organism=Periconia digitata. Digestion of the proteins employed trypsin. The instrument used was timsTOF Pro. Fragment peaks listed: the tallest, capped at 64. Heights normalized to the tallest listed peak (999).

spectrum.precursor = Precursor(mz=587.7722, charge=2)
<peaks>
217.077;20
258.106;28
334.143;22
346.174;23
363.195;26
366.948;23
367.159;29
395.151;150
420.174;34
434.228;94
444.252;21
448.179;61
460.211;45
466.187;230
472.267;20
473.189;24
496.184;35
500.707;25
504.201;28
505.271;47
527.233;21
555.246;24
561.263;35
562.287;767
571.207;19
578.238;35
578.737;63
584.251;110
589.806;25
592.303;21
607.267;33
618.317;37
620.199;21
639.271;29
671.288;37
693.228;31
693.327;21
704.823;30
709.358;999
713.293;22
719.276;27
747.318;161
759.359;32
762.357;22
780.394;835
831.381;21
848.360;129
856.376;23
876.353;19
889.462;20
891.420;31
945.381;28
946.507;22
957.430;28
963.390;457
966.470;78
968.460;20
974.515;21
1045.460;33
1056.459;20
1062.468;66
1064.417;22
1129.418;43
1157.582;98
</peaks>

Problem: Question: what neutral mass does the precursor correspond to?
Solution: 1173.530 Da, i.e. (m/z − 1.00728) × 2.

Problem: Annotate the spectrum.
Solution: GEA internal 258.106, y3-NH3 346.174, y3 363.195, a4 367.159, b4 395.151, y4 434.228, b5-H2O 448.179, b5 466.187, y5 505.271, y6 562.287, y7 709.358, y8 780.394, y9-H2O 891.420, y10 966.470

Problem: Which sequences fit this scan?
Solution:
- [Gln->pyro-Glu]-QPGEAFGAATSR: 0.99

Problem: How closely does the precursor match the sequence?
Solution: m/z (calc) = 587.7780; error = -9.9 ppm.

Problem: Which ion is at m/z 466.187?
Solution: m/z 466.187: b5, the first 5 residues (QPGEA), charge 1+.

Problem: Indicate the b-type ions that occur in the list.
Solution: b4 and b5.

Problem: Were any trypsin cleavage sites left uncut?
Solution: No.